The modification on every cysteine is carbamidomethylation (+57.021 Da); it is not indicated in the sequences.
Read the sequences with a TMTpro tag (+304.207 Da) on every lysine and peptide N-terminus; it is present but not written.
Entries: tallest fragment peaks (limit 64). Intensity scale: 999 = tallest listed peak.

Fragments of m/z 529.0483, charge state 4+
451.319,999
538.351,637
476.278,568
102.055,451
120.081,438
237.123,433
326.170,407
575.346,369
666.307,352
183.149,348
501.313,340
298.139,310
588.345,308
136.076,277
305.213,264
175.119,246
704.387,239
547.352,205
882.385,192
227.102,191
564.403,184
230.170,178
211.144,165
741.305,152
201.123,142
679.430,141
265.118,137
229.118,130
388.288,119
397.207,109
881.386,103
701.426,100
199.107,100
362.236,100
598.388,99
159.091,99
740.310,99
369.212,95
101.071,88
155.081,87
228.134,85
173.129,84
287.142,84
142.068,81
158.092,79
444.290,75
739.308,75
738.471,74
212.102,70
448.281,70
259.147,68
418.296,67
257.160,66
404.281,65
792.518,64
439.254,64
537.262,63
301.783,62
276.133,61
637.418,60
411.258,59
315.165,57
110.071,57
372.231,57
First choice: GNVEPEAVFQTVSK
P(correct): 99%
Mods: only the fixed ones
Molecular formula: C82[13C]14H155N19[15N]4O29
Mass error: -3.4 ppm
Backbone bonds with an ion: 8 of 13
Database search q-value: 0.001
Order taken from the database: P5-Q10
Interpreted peaks:
y_1: 451.32
y_2: 538.35
y_3: 637.42
y_4: 738.47
b_1: 362.24
b_2: 476.28
b_3: 575.35
b_4: 704.39
a_2: 448.28
a_3: 547.35
int(PEA): 298.14
int(VEP): 326.17
int(PEAV): 397.21
imm(Q): 101.07
imm(E): 102.06
imm(F): 120.08
tag ion: 305.21

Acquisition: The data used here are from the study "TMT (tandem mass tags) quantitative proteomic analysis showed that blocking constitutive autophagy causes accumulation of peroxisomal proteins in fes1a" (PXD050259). Source organism: Arabidopsis thaliana. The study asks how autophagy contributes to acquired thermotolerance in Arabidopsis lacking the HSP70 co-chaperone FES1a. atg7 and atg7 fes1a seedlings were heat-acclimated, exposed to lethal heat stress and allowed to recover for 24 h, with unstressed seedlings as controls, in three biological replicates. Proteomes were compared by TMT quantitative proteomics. The sample: material: seedlings; medium: MS solid medium. Protease used: trypsin. Measured on Q Exactive HF (HCD).